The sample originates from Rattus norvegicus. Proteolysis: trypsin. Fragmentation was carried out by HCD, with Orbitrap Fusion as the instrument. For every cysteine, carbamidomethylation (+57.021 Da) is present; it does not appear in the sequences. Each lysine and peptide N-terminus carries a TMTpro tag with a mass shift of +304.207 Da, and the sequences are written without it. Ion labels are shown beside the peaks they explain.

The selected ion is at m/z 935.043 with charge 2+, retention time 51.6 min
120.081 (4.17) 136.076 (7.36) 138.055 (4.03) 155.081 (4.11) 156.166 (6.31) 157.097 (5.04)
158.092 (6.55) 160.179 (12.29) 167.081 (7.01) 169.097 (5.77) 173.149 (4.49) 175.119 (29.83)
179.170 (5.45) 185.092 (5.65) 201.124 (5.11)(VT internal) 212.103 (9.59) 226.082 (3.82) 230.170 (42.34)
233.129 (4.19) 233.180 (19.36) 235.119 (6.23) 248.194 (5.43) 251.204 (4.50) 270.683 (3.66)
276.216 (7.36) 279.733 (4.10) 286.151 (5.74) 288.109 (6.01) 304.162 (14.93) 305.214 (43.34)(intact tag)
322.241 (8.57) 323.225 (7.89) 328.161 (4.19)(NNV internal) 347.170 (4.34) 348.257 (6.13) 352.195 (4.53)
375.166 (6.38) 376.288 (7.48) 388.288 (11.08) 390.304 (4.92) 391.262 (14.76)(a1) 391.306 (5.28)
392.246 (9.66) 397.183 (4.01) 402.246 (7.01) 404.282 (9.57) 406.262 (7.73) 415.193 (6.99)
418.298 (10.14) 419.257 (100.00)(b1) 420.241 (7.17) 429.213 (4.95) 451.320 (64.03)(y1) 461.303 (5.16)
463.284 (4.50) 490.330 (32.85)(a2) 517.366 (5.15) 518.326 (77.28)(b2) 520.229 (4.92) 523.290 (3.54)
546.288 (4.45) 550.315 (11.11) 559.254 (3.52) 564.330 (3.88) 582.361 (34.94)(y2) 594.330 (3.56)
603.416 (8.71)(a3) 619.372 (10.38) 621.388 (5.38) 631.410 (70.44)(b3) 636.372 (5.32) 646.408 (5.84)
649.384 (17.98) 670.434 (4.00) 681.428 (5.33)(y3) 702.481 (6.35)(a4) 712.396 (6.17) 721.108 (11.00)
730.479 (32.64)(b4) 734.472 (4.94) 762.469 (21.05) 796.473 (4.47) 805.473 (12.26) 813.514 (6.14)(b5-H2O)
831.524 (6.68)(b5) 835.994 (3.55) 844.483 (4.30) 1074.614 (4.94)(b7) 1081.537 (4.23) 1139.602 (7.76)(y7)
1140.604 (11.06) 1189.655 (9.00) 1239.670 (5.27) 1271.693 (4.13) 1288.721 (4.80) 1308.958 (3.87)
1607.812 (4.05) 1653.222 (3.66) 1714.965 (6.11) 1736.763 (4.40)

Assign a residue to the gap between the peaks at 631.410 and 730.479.
The residue matching the gap of 99.069 is valine (V), residue mass 99.068.

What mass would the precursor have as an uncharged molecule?
The m/z less the proton mass (1.00728), all multiplied by 2, is 1868.071 Da.

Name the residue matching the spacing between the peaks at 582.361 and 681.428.
The interval measures 99.067 and matches valine (V), residue mass 99.068.

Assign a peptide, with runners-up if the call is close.
NVLVTENNVMK (confidence 99%)

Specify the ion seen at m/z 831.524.
The identity of the m/z 831.524 peak is b5: the first 5 residues (NVLVT), charge 1+.

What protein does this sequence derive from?
Fibroblast growth factor receptor (Fgfr2, F1LSG7), residues 651 to 661; the same sequence is also encoded elsewhere (other genes: 2).

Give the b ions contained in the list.
b1, b2, b3, b4, b5 and b7.

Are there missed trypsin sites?
Zero missed sites.